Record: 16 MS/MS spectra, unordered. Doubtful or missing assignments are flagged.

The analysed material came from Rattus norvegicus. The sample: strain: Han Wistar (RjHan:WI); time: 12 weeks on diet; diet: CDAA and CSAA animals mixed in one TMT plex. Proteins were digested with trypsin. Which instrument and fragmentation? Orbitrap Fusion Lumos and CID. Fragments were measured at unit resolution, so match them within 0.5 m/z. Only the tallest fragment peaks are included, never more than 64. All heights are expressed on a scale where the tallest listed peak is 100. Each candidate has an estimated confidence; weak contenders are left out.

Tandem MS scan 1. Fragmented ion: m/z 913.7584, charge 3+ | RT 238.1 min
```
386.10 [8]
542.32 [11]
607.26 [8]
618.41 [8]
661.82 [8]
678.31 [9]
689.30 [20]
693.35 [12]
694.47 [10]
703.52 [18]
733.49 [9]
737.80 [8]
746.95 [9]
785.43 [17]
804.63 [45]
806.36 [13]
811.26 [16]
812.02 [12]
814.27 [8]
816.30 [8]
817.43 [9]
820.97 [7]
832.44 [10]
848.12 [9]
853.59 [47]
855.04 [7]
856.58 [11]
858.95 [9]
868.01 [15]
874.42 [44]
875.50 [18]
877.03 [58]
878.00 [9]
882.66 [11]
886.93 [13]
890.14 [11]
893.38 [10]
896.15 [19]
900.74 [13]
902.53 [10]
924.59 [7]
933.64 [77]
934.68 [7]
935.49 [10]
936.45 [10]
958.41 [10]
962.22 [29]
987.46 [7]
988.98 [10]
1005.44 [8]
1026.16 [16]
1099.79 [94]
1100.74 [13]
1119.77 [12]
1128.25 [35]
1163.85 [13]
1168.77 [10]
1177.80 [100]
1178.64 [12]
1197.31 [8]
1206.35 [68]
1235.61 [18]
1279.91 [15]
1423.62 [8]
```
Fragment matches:
y3	386.10
y5	542.32
y6	689.30
y7	817.43
y8	874.42
y9	987.46
b3	607.26
b4	678.31
b5	806.36
b6	935.49
b9	1235.61
b9++	618.41
b10++	661.82
b11	1423.62
b14++	877.03
b15++	933.64
b16++	962.22
b17++	1026.16
b18++	1099.79
b19++	1128.25
b20++	1177.80
b21++	1206.35
b22++	1279.91
b11-H2O++	703.52
b12-H2O++	746.95
b14-H2O++	868.01
b15-H2O++	924.59
b20-H2O++	1168.77
b21-H2O++	1197.31
y8 iso1	875.50
Call: (tmt)-M(ox)TEAQEDGQSTSELIGQFGVGFY (0.90)
Precursor mass error: -1.8 ppm; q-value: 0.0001; Protein: Endoplasmin (Hsp90b1, Q66HD0); Protein positions: 178-200; Observed mass: 2738.253 Da

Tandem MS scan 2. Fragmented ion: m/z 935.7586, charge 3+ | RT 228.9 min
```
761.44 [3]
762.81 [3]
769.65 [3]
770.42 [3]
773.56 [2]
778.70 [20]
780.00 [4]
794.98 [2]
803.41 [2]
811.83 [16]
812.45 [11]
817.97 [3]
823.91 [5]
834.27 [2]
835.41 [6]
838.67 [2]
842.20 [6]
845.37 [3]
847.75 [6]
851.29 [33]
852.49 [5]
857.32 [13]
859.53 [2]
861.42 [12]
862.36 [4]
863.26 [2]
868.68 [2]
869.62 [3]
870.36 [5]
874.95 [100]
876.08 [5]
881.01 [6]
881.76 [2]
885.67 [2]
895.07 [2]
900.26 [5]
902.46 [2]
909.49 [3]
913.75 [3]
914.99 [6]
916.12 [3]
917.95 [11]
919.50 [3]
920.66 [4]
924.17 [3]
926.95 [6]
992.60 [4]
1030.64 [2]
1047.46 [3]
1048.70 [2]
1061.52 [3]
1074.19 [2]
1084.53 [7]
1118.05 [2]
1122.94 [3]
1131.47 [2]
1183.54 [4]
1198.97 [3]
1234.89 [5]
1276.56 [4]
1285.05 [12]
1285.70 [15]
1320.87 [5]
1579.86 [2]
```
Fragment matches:
y9	1084.53
y10	1183.54
b7	1047.46
b12++	811.83
b20++	1285.05
b5 or b13++	861.42
Call: (tmt)-EMQENDASM(ox)QNVVFDYLHATAF (0.65) / (tmt)-EM(ox)QENDASMQNVVFDYLHATAF (0.25)
Protein: Cytochrome b-c1 complex subunit 1, mitochondrial (Uqcrc1, Q68FY0); Protein positions: 171-192; Observed mass: 2804.254 Da

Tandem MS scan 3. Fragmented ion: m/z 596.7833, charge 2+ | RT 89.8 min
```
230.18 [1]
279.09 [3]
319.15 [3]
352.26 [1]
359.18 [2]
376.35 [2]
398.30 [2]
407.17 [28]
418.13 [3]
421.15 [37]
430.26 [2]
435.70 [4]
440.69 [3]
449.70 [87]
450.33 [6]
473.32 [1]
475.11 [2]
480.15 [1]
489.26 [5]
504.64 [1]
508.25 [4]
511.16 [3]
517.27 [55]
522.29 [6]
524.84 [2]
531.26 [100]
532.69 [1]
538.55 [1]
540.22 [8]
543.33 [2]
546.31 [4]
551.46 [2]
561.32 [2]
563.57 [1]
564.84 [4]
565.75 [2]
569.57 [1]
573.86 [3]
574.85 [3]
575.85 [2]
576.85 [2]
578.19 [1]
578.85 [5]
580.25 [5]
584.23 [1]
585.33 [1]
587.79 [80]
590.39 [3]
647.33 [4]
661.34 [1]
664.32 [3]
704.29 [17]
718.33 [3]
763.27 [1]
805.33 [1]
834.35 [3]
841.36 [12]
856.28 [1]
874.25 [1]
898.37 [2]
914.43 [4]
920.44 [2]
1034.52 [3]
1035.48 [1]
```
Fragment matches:
y4	489.26
y5	546.31
y8	834.35
b3	590.39
b4	647.33
b5	704.29
b6	841.36
b6++	421.15
b7	898.37
b7++	449.70
b8++	531.26
precursor-H2O++	587.79
Call: (tmt)-EAC(cam)GGHGYL (0.99)
Precursor mass error: -2.1 ppm; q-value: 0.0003; Protein: Acyl-coenzyme A oxidase (Acox3, A0A8I6AGJ0); Protein positions: 424-432; Observed mass: 1191.552 Da

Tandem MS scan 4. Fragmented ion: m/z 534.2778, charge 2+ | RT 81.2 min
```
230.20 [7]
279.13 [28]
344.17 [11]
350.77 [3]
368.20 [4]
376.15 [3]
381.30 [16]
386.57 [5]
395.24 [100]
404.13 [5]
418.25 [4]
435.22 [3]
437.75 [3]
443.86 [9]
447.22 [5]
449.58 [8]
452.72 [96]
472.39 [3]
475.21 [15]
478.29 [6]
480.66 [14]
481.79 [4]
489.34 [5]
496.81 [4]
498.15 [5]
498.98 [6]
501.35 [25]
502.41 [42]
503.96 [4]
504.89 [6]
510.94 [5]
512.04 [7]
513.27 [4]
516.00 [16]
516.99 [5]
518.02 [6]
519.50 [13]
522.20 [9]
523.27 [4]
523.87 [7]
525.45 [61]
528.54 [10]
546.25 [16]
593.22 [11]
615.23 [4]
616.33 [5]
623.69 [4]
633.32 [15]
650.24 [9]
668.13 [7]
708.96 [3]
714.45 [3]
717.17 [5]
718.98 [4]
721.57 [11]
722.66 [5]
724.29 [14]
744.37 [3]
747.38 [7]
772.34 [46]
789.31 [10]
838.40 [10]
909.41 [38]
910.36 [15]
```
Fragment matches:
y2	279.13
y3	435.22
y4	522.20
y5	593.22
y6	724.29
b1	344.17
b2	475.21
b3	546.25
b4	633.32
b5	789.31
b5++	395.24
b6++	443.86
y3-NH3	418.25
b4-H2O	615.23
b4-NH3	616.33
b5-NH3	772.34
a2	447.22
precursor-H2O++	525.45
Call: (tmt)-NMASRPY (0.99)
Precursor mass error: -2.1 ppm; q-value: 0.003; Observed mass: 1066.541 Da

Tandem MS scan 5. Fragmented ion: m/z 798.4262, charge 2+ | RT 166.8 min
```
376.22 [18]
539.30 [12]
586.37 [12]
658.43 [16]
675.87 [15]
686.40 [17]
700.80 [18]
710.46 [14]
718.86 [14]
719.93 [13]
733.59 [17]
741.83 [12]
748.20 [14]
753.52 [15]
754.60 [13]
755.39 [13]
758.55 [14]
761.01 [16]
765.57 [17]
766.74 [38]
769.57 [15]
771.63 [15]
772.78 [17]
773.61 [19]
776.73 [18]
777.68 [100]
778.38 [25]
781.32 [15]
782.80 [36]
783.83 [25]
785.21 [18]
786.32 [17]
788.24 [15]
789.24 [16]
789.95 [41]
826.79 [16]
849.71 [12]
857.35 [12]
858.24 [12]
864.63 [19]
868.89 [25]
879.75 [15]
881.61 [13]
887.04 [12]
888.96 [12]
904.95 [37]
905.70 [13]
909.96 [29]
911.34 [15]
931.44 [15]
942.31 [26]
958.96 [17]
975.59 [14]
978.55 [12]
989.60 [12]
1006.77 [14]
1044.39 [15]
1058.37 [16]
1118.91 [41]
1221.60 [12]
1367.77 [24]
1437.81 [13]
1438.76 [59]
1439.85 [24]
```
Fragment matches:
y1	376.22
y2	539.30
y3	686.40
y5	978.55
b5	781.32
precursor-H2O++	789.24
Call: (tmt)-PGSFYEFYK(tmt) (0.70) / none of these (0.30)
Observed mass: 1594.838 Da

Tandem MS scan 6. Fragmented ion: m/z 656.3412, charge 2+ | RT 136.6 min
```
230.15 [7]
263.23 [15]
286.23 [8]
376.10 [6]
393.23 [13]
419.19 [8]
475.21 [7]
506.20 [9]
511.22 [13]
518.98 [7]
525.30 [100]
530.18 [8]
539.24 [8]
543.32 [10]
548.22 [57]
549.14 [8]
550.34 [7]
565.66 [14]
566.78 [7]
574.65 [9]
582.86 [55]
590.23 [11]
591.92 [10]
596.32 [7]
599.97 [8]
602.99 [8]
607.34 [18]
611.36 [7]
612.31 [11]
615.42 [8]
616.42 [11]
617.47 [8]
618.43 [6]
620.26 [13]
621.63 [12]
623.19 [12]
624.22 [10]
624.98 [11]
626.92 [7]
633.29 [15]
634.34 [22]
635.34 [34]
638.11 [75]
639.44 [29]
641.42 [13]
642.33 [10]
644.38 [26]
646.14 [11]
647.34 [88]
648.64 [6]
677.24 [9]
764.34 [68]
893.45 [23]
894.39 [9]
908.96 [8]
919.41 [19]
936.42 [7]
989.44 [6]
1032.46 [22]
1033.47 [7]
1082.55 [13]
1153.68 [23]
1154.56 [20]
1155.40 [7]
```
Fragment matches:
y2	263.23
y3	419.19
y4	548.22
y5	677.24
y7	919.41
b1	393.23
b2	506.20
b3	635.34
b4	764.34
b5	893.45
b6++	525.30
b6-NH3	1032.46
a3	607.34
precursor-H2O++	647.34
y4 iso1	549.14
b5 iso1	894.39
b6-NH3 iso1	1033.47
Call: (tmt)-YLEEERPF (0.99)
Precursor mass error: -2.4 ppm; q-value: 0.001; Observed mass: 1310.668 Da

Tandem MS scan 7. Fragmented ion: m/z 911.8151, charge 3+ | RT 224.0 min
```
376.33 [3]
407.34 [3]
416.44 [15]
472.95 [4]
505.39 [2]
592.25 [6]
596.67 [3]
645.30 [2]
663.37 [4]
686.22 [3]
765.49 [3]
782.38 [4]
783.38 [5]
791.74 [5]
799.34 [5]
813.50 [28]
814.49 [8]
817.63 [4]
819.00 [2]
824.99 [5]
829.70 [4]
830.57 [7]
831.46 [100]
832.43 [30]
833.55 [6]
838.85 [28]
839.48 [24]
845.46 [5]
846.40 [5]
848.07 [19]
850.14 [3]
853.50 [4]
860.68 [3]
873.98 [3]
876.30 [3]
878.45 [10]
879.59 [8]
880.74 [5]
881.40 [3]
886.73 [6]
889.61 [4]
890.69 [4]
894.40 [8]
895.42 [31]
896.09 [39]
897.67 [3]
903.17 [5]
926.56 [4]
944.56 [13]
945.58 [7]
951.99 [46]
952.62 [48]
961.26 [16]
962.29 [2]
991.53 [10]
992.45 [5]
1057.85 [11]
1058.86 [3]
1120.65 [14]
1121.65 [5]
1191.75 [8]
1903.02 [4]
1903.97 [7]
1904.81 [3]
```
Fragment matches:
y1	376.33
y2	505.39
y3	592.25
y4	663.37
y6	831.46
y6++	416.44
y7	944.56
y7++	472.95
b5	765.49
b6	878.45
b7	991.53
b8	1120.65
b9	1191.75
b12++	782.38
b13++	838.85
b14++	895.42
b15	1903.02
b15++	951.99
y6-H2O	813.50
y7-H2O	926.56
y6 iso1	832.43
b6 iso1	879.59
y7 iso1	945.58
b7 iso1	992.45
Call: (tmt)-VYEGSILEADC(cam)D(-h2o)ILIPAASEK(tmt) (0.55) / (tmt)-VYEGSILEAD(-h2o)C(cam)DILIPAASEK(tmt) (0.35)
Protein: Glutamate dehydrogenase 1, mitochondrial (Glud1, P10860); Protein positions: 366-386; Observed mass: 2732.423 Da

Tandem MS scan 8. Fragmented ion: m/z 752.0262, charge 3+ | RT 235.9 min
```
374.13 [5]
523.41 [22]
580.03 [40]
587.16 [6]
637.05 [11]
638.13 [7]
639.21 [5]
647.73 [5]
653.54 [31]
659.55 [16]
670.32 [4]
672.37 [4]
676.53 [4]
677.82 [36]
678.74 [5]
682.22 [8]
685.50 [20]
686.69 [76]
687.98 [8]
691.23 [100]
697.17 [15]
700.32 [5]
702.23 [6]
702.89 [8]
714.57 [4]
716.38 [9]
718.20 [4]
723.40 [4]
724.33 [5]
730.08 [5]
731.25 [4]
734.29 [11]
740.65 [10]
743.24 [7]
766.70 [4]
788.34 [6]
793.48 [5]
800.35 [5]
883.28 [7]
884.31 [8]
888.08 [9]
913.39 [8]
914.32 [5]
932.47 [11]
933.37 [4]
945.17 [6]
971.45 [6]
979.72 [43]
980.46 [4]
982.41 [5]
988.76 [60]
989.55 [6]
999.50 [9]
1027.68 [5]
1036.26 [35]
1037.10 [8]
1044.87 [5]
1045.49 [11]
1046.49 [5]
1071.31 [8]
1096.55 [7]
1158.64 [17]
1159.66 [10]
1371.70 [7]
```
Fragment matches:
y6	723.40
y7	883.28
y8	982.41
y9	1096.55
b6	932.47
b7	1045.49
b7++	523.41
b8	1158.64
b8++	580.03
b9++	637.05
b10	1371.70
b10++	686.69
b13++	888.08
b14++	945.17
b15++	988.76
b4-H2O	672.37
b15-H2O++	979.72
b16-H2O++	1036.26
b6 iso1	933.37
b7 iso1	1046.49
b8 iso1	1159.66
Call: (tmt)-GQC(cam)DLELINVC(cam)NENSLF (0.90)
Precursor mass error: -1.8 ppm; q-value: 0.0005; Protein: Clathrin heavy chain 1 (Cltc, P11442); Protein positions: 924-940; Observed mass: 2253.057 Da

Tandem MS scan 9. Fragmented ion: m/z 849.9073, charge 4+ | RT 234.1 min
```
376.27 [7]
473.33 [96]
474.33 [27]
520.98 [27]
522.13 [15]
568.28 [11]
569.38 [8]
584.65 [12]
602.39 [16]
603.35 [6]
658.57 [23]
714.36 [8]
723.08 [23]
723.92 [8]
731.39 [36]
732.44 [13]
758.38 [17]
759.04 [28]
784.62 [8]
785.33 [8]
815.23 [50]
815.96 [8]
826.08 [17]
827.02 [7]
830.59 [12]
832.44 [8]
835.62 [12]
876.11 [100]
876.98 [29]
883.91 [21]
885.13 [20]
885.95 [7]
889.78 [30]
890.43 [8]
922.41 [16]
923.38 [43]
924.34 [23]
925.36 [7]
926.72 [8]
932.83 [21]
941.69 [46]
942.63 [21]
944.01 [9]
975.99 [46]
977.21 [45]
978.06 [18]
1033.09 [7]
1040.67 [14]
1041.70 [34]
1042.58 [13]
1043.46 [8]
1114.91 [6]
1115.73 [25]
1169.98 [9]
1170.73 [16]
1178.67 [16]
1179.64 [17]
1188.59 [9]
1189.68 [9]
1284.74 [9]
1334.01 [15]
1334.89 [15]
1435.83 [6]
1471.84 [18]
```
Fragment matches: none made
Call: no confident match
Observed mass: 3395.600 Da

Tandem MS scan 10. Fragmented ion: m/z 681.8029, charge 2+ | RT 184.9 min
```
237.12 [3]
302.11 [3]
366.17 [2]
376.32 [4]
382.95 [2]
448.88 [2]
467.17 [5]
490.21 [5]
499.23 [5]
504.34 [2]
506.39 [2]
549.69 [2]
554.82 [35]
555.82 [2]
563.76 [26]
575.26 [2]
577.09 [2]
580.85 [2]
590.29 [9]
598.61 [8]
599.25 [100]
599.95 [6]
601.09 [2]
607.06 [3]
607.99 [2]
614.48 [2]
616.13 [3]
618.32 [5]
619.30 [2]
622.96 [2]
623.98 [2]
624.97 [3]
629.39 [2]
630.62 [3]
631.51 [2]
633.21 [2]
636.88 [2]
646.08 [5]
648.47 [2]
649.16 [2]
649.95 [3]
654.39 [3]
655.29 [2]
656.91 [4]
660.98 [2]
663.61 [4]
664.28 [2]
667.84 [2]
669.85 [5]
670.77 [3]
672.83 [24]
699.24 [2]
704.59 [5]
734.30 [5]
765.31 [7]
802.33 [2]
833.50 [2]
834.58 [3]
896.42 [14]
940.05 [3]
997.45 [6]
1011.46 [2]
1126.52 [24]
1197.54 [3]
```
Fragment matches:
y2	237.12
y3	366.17
y4	467.17
b3	504.34
b5	618.32
b6	765.31
b7	896.42
b8	997.45
b9	1126.52
b10	1197.54
a5	590.29
precursor-H2O++	672.83
b5 iso1	619.30
Call: (tmt)-GC(cam)GGGFMTEAF (0.99)
Precursor mass error: -2.5 ppm; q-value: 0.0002; Protein: Cathepsin S (Ctss, Q02765); Protein positions: 178-188; Observed mass: 1361.591 Da

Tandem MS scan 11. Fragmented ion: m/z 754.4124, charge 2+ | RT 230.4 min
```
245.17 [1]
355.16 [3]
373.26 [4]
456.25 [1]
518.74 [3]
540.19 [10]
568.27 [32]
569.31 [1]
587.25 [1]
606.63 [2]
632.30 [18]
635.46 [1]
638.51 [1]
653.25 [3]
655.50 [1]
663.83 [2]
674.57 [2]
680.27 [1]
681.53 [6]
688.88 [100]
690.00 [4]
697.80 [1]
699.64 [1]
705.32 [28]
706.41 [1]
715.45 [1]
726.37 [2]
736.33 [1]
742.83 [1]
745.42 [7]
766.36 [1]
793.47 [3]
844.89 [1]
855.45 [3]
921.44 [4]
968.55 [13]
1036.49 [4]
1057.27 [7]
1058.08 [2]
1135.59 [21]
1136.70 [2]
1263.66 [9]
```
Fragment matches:
y2	245.17
y3	373.26
b5	793.47
b6	921.44
b7	1036.49
b8	1135.59
b9	1263.66
y3-H2O	355.16
precursor-H2O++	745.42
b8 iso1	1136.70
Call: (tmt)-TFSDIQDVQIL (0.90)
Precursor mass error: -2.0 ppm; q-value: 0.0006; Protein: Pipecolic acid and sarcosine oxidase (Pipox, F7EUG0); Protein positions: 318-328; Observed mass: 1506.810 Da

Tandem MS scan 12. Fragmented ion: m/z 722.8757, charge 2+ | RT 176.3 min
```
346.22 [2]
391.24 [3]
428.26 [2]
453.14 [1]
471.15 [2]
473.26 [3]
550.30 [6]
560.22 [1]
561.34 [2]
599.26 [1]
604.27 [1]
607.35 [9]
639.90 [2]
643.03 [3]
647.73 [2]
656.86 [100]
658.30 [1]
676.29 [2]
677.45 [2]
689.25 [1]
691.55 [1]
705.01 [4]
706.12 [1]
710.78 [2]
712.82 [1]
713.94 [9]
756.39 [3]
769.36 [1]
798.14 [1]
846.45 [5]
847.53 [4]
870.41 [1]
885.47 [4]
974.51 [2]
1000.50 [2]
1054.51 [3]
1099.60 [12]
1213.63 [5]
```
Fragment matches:
b2	473.26
b5	756.39
b6	885.47
b7	1000.50
b8	1099.60
b9	1213.63
precursor-H2O++	713.94
Call: (tmt)-QN(deam)GLLEDVNVN (0.90) / (tmt)-Q(deam)NGLLEDVNVN (0.05)
Precursor mass error: -2.8 ppm; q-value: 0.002; Protein: Voltage-gated hydrogen channel 1 (Hvcn1, A0ABK0LHD5); Protein positions: 279-289; Observed mass: 1443.737 Da

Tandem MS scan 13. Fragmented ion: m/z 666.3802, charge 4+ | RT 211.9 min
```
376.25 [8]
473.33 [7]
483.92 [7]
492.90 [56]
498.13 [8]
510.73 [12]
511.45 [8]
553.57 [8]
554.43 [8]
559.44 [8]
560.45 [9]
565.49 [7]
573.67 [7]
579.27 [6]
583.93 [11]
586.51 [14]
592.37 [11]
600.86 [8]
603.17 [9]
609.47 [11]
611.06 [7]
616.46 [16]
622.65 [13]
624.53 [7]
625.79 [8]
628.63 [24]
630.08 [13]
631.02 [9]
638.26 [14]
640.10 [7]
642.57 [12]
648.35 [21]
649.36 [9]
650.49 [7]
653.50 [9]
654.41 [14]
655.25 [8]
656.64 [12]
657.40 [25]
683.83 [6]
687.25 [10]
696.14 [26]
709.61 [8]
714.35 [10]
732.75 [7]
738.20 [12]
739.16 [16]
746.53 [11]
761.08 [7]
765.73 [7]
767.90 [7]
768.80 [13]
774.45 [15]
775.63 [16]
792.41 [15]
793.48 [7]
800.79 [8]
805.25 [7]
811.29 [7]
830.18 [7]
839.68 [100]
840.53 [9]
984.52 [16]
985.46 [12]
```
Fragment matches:
y5	616.46
y7	774.45
y9	984.52
y9++	492.90
b7++	622.65
b8++	696.14
b9++	746.53
b11++	839.68
a1	559.44
y9 iso1	985.46
Call: (tmt)-K(tmt)VALEMLFTGEPISAQEALR selected as M+1 (0.90)
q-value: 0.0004; Observed mass: 2661.492 Da (M+1 peak)

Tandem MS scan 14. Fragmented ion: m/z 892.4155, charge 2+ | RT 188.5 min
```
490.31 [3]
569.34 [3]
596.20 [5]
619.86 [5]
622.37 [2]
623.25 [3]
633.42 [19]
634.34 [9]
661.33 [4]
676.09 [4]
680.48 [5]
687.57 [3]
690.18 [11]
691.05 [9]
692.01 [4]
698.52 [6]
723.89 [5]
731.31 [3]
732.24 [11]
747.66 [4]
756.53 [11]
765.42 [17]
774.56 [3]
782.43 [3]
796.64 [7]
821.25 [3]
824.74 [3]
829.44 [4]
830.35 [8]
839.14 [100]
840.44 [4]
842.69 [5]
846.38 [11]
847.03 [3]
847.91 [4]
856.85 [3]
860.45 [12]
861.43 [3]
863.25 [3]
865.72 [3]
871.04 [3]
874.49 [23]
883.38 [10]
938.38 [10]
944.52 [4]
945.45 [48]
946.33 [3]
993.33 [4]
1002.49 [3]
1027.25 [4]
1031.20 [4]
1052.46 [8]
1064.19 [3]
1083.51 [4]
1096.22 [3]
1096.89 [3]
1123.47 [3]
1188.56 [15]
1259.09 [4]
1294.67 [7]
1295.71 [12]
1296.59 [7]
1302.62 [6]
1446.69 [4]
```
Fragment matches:
y6	596.20
y7	782.43
y8	839.14
y9	938.38
y10	1052.46
y11	1123.47
b4	661.33
b5	732.24
b6	846.38
b7	945.45
b8	1002.49
b9	1188.56
b10	1302.62
b12	1446.69
y8-H2O	821.25
b6-NH3	829.44
a4	633.42
precursor-H2O++	883.38
b7 iso1	946.33
Call: (tmt)-DMNAANVGWNGSTFA (0.99)
Precursor mass error: -1.9 ppm; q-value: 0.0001; Observed mass: 1782.816 Da

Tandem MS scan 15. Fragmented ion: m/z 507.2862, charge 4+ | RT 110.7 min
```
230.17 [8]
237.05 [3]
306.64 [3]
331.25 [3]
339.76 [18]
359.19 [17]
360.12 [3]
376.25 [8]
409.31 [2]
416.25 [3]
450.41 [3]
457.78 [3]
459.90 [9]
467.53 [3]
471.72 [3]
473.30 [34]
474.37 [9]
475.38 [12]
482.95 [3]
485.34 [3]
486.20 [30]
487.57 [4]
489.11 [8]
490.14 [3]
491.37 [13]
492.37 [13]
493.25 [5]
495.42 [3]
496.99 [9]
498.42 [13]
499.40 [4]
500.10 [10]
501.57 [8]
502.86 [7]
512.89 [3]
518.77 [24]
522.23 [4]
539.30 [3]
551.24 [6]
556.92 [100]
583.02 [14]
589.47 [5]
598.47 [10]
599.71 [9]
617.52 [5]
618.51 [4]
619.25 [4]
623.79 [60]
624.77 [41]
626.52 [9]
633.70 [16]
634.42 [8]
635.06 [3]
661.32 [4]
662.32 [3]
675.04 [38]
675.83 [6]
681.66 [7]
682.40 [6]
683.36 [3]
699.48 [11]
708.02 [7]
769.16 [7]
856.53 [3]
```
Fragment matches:
y1	376.25
y2	473.30
y6++	459.90
y8++	583.02
y9++	626.52
y10++	675.04
y12+++	556.92
b1	359.19
b2	522.23
b3++	339.76
b8++	598.47
b9++	633.70
b10++	699.48
b11+++	518.77
a1	331.25
b1 iso1	360.12
y2 iso1	474.37
Call: (tmt)-EYRPSFVSAMRPK(tmt) (0.99)
Precursor mass error: -3.9 ppm; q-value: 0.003; Observed mass: 2025.116 Da

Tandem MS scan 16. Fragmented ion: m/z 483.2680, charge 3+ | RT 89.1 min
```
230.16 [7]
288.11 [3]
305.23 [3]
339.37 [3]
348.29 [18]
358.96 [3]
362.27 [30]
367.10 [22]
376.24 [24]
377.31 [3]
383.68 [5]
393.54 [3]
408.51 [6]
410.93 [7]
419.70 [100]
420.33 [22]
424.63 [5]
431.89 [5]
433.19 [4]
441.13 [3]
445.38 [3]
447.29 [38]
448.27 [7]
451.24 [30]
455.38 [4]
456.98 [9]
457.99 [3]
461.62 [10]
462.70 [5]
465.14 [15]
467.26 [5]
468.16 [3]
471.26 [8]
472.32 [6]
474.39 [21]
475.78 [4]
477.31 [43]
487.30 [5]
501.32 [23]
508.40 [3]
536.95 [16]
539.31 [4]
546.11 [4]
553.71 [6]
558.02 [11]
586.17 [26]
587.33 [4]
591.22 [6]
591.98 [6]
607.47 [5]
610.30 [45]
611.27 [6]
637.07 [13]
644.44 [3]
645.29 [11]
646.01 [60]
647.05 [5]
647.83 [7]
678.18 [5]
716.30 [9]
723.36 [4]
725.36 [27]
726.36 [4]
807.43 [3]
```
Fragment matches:
y1	376.24
y2	447.29
y3	610.30
y4	725.36
b3	586.17
b4	723.36
b4++	362.27
b5++	419.70
b6++	501.32
b7++	536.95
precursor-H2O+++	477.31
y1 iso1	377.31
y2 iso1	448.27
b3 iso1	587.33
y3 iso1	611.27
y4 iso1	726.36
Call: (tmt)-INEHDYAK(tmt) (0.99)
Precursor mass error: -3.5 ppm; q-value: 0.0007; Protein: ER membrane protein complex subunit 2 (Emc2, B0BNG0); Protein positions: 166-173; Observed mass: 1446.782 Da